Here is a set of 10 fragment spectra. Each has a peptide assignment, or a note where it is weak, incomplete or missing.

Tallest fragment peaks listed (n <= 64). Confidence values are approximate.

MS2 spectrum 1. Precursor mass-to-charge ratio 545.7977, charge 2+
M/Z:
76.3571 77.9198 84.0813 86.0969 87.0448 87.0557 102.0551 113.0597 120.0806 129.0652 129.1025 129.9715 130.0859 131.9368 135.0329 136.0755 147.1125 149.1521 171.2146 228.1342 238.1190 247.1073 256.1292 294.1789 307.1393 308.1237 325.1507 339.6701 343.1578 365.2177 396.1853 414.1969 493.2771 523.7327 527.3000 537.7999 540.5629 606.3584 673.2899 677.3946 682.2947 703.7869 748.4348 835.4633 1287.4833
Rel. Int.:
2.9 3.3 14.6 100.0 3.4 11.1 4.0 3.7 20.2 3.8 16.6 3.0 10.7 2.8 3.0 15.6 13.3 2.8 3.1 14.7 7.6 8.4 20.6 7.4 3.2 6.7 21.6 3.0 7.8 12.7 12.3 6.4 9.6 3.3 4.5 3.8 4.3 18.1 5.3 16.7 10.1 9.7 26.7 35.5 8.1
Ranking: {"[Formyl]-NLSAAIQAFK": 0.85, "other": 0.15}
Bonds covered: 8 of 9
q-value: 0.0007
Peak annotations: 84.0813 imm(K-NH3) | 86.0969 imm(L/I) | 87.0557 imm(N) | 120.0806 imm(F) | 129.1025 y1-H2O | 130.0859 y1-NH3 | 147.1125 y1 | 228.1342 a2 | 238.1190 b2-H2O | 256.1292 b2 | 294.1789 y2 | 325.1507 b3-H2O | 343.1578 b3 | 365.2177 y3 | 396.1853 b4-H2O | 414.1969 b4 | 493.2771 y4 | 606.3584 y5 | 677.3946 y6 | 748.4348 y7 | 835.4633 y8

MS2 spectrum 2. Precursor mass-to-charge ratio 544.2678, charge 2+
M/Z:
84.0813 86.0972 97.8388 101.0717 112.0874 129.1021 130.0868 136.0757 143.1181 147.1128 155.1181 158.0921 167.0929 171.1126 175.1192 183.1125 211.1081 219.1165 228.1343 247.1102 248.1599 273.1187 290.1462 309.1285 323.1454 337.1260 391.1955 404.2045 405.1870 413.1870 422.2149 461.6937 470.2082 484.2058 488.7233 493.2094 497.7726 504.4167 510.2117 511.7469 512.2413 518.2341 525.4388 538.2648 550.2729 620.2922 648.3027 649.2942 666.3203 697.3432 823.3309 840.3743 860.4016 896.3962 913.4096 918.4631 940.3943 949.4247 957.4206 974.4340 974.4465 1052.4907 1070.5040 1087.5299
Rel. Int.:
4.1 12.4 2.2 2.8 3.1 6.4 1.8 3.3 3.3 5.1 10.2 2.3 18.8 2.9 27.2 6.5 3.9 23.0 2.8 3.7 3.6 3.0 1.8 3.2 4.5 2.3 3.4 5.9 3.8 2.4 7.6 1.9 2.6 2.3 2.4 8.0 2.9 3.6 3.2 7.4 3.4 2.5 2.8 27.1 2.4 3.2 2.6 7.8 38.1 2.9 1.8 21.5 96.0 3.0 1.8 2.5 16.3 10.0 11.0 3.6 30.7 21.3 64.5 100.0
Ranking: none found

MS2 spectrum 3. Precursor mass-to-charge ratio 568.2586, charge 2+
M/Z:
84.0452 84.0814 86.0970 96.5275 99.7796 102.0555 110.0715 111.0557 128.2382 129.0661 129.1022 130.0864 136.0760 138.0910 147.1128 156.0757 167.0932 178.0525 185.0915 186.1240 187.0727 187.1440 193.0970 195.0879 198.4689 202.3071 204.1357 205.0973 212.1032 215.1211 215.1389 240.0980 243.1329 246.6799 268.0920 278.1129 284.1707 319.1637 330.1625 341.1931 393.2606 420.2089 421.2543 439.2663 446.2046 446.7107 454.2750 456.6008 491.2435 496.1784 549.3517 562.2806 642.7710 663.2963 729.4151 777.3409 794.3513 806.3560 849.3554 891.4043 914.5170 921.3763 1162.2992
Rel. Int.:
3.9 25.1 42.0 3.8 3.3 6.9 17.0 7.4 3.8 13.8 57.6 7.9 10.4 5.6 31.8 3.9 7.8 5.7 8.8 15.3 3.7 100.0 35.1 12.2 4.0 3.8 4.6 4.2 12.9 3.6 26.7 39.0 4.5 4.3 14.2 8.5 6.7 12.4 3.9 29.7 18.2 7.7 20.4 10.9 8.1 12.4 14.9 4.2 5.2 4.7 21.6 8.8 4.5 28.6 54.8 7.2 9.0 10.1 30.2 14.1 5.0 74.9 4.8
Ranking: {"TIDDETGE[Carbamidomethyl]AK": 0.35, "other": 0.65}
Peak annotations: 84.0452 imm(E-H2O) | 84.0814 imm(K-NH3) | 86.0970 imm(L/I) | 102.0555 imm(E) | 129.1022 y1-H2O | 130.0864 y1-NH3 | 147.1128 y1 | 187.1440 a2 | 215.1389 b2 | 330.1625 b3 | 562.2806 y5 | 806.3560 y7 | 921.3763 y8

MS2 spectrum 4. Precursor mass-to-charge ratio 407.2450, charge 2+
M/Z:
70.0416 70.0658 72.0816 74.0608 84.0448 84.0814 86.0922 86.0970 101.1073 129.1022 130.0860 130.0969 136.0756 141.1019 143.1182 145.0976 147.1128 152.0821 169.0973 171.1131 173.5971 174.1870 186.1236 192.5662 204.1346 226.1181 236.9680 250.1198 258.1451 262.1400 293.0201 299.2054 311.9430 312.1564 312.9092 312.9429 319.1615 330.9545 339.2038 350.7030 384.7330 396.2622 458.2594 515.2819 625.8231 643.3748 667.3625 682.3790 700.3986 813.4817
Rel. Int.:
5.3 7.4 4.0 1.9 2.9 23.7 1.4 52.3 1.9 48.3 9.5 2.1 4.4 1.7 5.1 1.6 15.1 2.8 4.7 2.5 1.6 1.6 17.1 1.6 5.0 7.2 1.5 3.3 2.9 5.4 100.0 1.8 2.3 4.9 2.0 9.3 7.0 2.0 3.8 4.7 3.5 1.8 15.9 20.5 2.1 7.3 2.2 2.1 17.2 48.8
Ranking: {"LGKPVD[Carbamidomethyl]K": 0.75, "other": 0.25}
Peak annotations: 70.0658 imm(P) | 72.0816 imm(V) | 84.0814 imm(K-NH3) | 86.0970 imm(L/I) | 101.1073 imm(K) | 129.1022 y1-H2O | 130.0860 y1-NH3 | 143.1182 a2 | 147.1128 y1 | 171.1131 b2 | 258.1451 y4^2 | 299.2054 b3 | 319.1615 y2 | 350.7030 y6^2 | 396.2622 b4 | 515.2819 y4 | 643.3748 y5 | 700.3986 y6 | 813.4817 p

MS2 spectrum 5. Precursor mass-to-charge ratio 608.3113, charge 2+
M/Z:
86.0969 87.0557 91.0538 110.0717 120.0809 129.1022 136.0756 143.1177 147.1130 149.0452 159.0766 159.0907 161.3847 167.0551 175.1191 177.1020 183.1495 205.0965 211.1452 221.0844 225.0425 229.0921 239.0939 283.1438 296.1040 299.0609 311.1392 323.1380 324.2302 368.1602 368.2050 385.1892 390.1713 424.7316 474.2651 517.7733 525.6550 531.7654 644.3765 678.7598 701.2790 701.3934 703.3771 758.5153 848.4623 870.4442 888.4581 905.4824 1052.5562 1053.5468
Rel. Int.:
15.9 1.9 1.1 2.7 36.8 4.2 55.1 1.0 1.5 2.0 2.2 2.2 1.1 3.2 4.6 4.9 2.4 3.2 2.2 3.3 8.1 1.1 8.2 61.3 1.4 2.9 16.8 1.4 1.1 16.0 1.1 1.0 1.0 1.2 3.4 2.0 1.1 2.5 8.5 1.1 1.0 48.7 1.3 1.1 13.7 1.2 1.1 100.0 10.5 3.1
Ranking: {"YFGFGGIE[Carbamidomethyl]LR": 0.75, "other": 0.25}
Peak annotations: 86.0969 imm(L/I) | 120.0809 imm(F) | 136.0756 imm(Y) | 175.1191 y1 | 177.1020 int FG-CO | 205.0965 int FG | 283.1438 a2 | 311.1392 b2 | 368.1602 b3 | 424.7316 y7^2 | 474.2651 y3 | 517.7733 y9-H2O^2 | 644.3765 y5 | 701.3934 y6 | 848.4623 y7 | 888.4581 y8-NH3 | 905.4824 y8 | 1052.5562 y9

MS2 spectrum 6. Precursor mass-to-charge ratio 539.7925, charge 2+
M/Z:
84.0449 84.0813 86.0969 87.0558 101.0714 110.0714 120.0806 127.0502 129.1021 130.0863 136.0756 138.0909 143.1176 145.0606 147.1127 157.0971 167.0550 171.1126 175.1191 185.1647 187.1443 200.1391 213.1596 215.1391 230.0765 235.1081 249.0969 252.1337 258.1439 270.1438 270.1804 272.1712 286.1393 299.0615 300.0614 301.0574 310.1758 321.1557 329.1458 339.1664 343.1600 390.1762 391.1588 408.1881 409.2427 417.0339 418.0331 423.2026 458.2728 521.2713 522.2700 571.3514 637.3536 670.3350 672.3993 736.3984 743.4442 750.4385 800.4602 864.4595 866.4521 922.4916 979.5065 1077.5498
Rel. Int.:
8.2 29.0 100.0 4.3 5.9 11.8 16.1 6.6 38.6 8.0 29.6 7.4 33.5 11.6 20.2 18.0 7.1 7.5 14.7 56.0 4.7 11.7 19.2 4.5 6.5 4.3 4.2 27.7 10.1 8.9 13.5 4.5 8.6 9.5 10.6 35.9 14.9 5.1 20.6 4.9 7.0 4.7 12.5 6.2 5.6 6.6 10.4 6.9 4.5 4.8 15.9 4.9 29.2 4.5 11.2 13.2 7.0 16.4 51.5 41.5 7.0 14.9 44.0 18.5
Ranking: {"VGD[Carbamidomethyl]LVEVYK": 0.75, "other": 0.25}
Peak annotations: 84.0449 imm(E-H2O) | 84.0813 imm(K-NH3) | 86.0969 imm(L/I) | 129.1021 a2 | 130.0863 y1-NH3 | 136.0756 imm(Y) | 147.1127 y1 | 157.0971 b2 | 310.1758 y2 | 329.1458 b3 | 343.1600 int GD[Carbamidomethyl]L | 409.2427 y3 | 637.3536 y5 | 670.3350 b6 | 750.4385 y6 | 922.4916 y7 | 979.5065 y8

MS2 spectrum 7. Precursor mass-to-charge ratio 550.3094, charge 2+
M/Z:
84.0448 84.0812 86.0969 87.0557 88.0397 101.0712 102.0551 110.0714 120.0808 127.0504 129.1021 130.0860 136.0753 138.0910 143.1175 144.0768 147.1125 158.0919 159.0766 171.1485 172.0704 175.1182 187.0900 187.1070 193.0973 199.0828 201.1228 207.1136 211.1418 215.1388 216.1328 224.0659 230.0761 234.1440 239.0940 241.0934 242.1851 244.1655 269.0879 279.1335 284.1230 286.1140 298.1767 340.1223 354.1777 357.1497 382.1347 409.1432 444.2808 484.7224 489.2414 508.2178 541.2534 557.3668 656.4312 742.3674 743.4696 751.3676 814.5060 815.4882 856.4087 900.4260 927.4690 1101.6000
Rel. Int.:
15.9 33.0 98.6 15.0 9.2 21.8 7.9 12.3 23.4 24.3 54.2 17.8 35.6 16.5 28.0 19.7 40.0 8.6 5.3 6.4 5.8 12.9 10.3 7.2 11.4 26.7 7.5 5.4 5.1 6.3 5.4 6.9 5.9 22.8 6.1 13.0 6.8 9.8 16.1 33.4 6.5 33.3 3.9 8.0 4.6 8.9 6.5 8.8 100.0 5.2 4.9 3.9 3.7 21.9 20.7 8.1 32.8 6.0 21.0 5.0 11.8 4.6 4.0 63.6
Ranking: {"[Carbamidomethyl]-NNASVLPLSK": 0.85, "other": 0.15}
Bonds covered: 8 of 9
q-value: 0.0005
Peak annotations: 84.0812 imm(K-NH3) | 86.0969 imm(L/I) | 87.0557 imm(N) | 129.1021 y1-H2O | 130.0860 y1-NH3 | 144.0768 a1 | 147.1125 y1 | 159.0766 int AS | 172.0704 b1 | 187.1070 int SV | 201.1228 int LS | 211.1418 int LP | 216.1328 y2-H2O | 234.1440 y2 | 269.0879 b2-NH3 | 286.1140 b2 | 298.1767 int PLS | 340.1223 b3-NH3 | 357.1497 b3 | 444.2808 y4 | 557.3668 y5 | 656.4312 y6 | 743.4696 y7 | 814.5060 y8

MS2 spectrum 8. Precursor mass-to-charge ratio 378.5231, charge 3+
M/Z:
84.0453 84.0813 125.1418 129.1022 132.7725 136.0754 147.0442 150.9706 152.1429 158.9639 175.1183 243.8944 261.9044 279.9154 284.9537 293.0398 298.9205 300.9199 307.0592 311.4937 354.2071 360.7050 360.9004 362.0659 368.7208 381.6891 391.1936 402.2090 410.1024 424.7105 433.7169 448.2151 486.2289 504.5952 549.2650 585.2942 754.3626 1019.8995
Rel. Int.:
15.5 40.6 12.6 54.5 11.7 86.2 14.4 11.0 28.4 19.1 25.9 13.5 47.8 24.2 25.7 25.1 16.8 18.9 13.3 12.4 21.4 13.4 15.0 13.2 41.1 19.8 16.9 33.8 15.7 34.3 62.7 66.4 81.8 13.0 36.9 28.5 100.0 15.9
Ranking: {"ERAEVTGS[Formyl]TR": 0.60, "ERAEVTGST[Formyl]R": 0.30}
Localization is not certain.
Peak annotations (top candidate): 84.0453 imm(E-H2O) | 175.1183 y1 | 391.1936 y3 | 424.7105 y8^2 | 448.2151 y4 | 486.2289 b4 | 549.2650 y5 | 585.2942 b5

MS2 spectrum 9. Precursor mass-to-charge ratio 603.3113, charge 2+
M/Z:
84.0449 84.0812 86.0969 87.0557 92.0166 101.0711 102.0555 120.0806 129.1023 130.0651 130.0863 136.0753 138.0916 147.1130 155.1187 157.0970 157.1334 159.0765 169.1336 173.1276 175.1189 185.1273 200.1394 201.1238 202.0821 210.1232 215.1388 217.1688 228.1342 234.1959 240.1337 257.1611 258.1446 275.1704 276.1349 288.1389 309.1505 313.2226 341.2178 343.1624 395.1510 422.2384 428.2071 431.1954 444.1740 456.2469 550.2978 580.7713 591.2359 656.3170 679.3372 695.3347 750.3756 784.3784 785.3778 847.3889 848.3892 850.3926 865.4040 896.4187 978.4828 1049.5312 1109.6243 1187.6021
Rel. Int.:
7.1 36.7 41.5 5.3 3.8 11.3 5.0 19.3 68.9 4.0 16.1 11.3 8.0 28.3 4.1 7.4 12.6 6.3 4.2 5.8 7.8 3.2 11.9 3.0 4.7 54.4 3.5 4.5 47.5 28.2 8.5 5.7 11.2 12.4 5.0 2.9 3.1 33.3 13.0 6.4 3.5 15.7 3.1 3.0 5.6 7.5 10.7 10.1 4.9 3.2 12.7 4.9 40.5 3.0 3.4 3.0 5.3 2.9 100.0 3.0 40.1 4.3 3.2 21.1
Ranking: {"[Formyl]-KAIDAEQFQK": 0.60, "K[Formyl]AIDAEQFQK": 0.30}
Localization is not certain.
Peak annotations (top candidate): 84.0449 imm(E-H2O) | 84.0812 imm(K-NH3) | 86.0969 imm(L/I) | 101.0711 imm(Q) | 102.0555 imm(E) | 120.0806 imm(F) | 129.1023 a1 | 130.0863 y1-NH3 | 147.1130 y1 | 157.0970 b1 | 157.1334 int AI-CO | 185.1273 int AI | 200.1394 a2 | 210.1232 b2-H2O | 228.1342 b2 | 257.1611 y2-H2O | 258.1446 y2-NH3 | 275.1704 y2 | 276.1349 int QF | 313.2226 a3 | 341.2178 b3 | 422.2384 y3 | 444.1740 int DAEQ | 456.2469 b4 | 550.2978 y4 | 656.3170 b6 | 679.3372 y5 | 750.3756 y6 | 784.3784 b7 | 847.3889 y7-H2O | 865.4040 y7 | 978.4828 y8 | 1049.5312 y9

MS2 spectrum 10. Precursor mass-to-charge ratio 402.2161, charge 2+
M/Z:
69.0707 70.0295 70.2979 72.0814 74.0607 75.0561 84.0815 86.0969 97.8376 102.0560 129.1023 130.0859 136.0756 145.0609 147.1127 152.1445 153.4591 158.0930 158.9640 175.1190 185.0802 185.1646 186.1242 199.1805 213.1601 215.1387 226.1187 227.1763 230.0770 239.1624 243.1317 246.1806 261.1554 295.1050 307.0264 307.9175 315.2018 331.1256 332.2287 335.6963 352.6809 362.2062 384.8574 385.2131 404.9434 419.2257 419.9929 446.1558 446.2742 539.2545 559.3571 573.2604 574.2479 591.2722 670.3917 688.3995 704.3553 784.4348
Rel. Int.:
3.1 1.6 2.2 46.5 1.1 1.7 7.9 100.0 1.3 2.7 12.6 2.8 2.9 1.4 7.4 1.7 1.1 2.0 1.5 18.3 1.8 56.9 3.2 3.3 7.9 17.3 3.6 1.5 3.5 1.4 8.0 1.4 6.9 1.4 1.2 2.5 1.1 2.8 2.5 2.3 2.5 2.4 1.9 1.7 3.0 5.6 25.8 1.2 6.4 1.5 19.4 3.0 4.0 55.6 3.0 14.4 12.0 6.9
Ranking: {"VID[Carbamidomethyl]GTNK": 0.90}
Bonds covered: 6 of 6
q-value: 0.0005
Peak annotations: 72.0814 imm(V) | 74.0607 imm(T) | 84.0815 imm(K-NH3) | 86.0969 imm(L/I) | 129.1023 y1-H2O | 130.0859 y1-NH3 | 147.1127 y1 | 185.1646 a2 | 213.1601 b2 | 230.0770 int D[Carbamidomethyl]G | 261.1554 y2 | 331.1256 int D[Carbamidomethyl]GT | 352.6809 y6^2 | 362.2062 y3 | 385.2131 b3 | 419.2257 y4 | 573.2604 y5-H2O | 574.2479 y5-NH3 | 591.2722 y5 | 704.3553 y6

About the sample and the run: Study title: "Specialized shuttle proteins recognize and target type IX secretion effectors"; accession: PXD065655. Taxonomy: Flavobacterium johnsoniae. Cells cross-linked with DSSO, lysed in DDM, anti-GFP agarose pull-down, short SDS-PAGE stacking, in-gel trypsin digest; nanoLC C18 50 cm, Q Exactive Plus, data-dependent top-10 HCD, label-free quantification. Protein digestion was performed with trypsin. The data come from Q Exactive Plus. The software merged each recognised isotope cluster into one peak at charge 1.